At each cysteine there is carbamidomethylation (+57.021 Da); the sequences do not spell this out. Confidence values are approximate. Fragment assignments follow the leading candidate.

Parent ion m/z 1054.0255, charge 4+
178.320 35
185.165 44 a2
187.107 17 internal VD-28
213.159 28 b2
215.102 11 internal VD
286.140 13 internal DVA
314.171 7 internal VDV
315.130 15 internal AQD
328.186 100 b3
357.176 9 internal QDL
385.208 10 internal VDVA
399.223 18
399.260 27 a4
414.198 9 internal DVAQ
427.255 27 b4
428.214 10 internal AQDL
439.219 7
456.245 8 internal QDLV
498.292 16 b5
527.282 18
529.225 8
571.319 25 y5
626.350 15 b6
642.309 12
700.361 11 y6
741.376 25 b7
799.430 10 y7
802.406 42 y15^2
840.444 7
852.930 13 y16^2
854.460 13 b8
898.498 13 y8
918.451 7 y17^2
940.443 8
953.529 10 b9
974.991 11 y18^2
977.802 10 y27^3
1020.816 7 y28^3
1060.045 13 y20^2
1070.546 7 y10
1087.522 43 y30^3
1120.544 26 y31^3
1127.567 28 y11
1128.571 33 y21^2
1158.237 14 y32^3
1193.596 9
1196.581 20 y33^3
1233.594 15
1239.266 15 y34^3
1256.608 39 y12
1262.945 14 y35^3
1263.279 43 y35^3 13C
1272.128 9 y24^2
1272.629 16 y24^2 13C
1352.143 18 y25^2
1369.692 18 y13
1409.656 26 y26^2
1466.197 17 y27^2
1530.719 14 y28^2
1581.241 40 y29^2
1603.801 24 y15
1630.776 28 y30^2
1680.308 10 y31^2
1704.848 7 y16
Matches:
1. LVDVAQDLVVTEIDCGTEHGLLMTPHIEGGDVVEPLGER, probability 99%
Modifications: only the fixed ones
Molecular formula: C181H294N48O63S2
Calculated monoisotopic mass: 4212.0719 Da
Precursor mass error: +0.2 ppm
Backbone bonds with an ion: 28 of 38
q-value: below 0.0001

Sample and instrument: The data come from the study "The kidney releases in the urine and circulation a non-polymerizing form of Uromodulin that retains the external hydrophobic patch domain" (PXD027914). Experimental condition: organism: Homo sapiens; method: Orbitrap Fusion Lumos, trypsin digest, EThcD. Proteolysis was carried out with trypsin. These are HCD spectra.